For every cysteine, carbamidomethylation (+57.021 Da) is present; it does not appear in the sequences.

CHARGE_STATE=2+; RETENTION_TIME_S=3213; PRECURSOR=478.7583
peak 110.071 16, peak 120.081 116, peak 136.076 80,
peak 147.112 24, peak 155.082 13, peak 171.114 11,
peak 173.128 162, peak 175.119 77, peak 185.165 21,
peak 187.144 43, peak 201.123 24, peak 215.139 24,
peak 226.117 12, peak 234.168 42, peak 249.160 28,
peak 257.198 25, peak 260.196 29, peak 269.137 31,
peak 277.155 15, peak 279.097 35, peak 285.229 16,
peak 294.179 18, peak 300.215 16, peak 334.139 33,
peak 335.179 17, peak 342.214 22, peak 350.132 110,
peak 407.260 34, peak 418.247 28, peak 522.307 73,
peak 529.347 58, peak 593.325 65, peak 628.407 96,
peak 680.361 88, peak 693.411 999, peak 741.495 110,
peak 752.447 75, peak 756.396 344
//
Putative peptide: SLYDAFLK - 98%
Mods: none
Formula: C46H69N9O13
Monoisotopic mass: 955.5015 Da
Mass error: +0.6 ppm
Share of listed intensity explained: 34%
Bond coverage: 5 of 7
From protein: GDT1 family protein (CHLRE_17g731300v5, A8JFF7)
Measured neutral mass: 955.502 Da
Assignments:
- immonium F, 120.081
- immonium Y, 136.076
- y1, 147.112
- a2, 173.128
- b2, 201.123
- y2, 260.196
- internal DAF, 334.139
- internal YDA, 350.132
- y3, 407.260
- y5, 593.325
- y6, 756.396

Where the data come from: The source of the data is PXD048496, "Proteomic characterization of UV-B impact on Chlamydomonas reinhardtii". Species of origin: Chlamydomonas reinhardtii. Sample details: material: cells, membrane-enriched pellet; treatment: control (UV-B blocked); time: 16 h; medium: High Salt Medium. Proteins were proteolysed with trypsin. Acquisition instrument: Q Exactive HF.